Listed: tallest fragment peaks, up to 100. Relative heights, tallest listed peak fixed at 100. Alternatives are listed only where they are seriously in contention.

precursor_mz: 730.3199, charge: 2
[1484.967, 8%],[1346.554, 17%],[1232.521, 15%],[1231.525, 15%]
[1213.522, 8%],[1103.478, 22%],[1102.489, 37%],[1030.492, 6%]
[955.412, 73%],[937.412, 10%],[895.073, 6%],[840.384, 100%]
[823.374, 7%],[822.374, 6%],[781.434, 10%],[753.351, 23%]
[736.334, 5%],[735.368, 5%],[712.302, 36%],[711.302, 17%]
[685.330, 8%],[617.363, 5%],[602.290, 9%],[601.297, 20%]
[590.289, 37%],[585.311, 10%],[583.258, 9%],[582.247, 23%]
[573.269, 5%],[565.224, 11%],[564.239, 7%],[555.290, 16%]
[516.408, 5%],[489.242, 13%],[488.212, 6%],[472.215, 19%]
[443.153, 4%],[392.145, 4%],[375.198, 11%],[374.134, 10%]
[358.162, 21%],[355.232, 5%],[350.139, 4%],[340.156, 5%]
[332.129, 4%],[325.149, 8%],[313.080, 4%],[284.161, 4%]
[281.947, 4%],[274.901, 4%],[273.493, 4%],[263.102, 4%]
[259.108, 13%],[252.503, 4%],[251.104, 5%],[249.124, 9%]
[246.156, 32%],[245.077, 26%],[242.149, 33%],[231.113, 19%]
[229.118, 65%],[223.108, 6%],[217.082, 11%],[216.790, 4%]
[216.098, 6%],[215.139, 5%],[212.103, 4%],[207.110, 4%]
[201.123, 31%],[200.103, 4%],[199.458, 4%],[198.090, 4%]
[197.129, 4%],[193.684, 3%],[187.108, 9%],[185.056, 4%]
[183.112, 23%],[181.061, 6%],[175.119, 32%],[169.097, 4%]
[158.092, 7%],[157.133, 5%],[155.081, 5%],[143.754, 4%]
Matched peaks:
175.12	y_1 +R
246.16	y_2 +A
375.20	y_3 +E
489.24	y_4 +N
590.29	y_5 +T
753.35	y_6 +Y
840.38	y_7 +S
955.41	y_8 +D
1102.49	y_9 +F
1231.53	y_10 +E
1346.55	y_11 +D
229.12	b_2 +LD
358.16	b_3 +E
158.09	y_1-NH3
472.22	y_4-NH3
573.27	y_5-NH3
736.33	y_6-NH3
822.37	y_7-H2O
937.41	y_8-H2O
1213.52	y_10-H2O
201.12	a_2
216.10	internal-TN
217.08	internal-DE-CO
223.11	internal-SY-CO
245.08	internal-DE
251.10	internal-SY
263.10	internal-FD
374.13	internal-DEF-H2O
392.15	internal-DEF
1232.52	y_10 iso1
Assignment: LDEFDSYTNEAR (prob. 0.99)
Chemical formula: C62H90N16O25; Monoisotopic mass: 1458.6263 Da; Precursor mass error: -0.7 ppm; Explained intensity: 58%; Bond coverage: 11 of 11; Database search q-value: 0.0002; Taxon: Madurella mycetomatis; Precursor neutral mass: 1458.625 Da; Order taken from the database: none

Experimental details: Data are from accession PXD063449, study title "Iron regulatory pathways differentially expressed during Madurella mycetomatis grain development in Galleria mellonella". Taxon: Madurella mycetomatis. Experimental condition: strain: MM55; material: mycelia; treatment: iron limitation; time: 7 days; medium: iron-deplete yeast nitrogen base with glucose and glutamine, pH 6.5; extract: SDS lysate, FASP tryptic digest. Protease: trypsin. Which instrument and fragmentation? Q Exactive and HCD.